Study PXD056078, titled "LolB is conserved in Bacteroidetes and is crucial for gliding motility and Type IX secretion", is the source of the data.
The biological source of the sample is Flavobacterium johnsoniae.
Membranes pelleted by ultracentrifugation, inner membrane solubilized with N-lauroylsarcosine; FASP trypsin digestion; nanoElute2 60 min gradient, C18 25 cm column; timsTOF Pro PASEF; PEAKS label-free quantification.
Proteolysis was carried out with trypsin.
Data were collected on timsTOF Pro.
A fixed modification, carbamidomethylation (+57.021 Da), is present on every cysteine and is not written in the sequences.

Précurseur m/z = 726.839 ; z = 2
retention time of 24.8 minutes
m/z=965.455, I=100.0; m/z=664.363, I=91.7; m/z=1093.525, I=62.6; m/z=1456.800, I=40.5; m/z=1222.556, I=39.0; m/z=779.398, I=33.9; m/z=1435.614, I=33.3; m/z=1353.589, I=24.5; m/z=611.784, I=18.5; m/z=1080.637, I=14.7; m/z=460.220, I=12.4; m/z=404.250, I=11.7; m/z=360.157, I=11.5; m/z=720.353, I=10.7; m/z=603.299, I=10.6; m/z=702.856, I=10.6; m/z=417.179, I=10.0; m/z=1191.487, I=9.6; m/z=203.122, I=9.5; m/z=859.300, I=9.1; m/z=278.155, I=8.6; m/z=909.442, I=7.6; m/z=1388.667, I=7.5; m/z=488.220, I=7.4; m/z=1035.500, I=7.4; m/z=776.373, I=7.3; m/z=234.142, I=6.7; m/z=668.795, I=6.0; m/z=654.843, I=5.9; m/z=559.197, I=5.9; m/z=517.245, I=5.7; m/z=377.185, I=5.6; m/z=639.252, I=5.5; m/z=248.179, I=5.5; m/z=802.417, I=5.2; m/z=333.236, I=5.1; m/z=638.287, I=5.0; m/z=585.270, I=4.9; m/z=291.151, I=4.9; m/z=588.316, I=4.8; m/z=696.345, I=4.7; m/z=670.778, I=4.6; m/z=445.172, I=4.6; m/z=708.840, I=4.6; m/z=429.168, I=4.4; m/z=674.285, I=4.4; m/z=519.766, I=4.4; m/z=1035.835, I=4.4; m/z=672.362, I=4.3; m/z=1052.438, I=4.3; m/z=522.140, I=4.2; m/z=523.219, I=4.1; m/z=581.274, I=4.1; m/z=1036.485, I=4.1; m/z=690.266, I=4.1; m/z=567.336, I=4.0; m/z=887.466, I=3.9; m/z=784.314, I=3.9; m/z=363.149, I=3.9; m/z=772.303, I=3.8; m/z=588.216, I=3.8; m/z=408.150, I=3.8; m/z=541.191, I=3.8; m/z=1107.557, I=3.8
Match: VMEGAGEDPYLGSK
Confidence in the match: 99%
Formula: C62H97N15O23S | Cleavages seen: 9 of 13 | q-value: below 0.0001
Peak identities: a2+ 203.122; y2+ 234.142; b3+ 360.157; y4+ 404.250; b4+ 417.179; a5+ 460.220; b5+ 488.220; y12++ 611.784; y6+ 664.363; y13-NH3++ 668.795; b7+ 674.285; y7+ 779.398; y9+ 965.455; y10+ 1036.485; y11+ 1093.525; y12+ 1222.556; y13+ 1353.589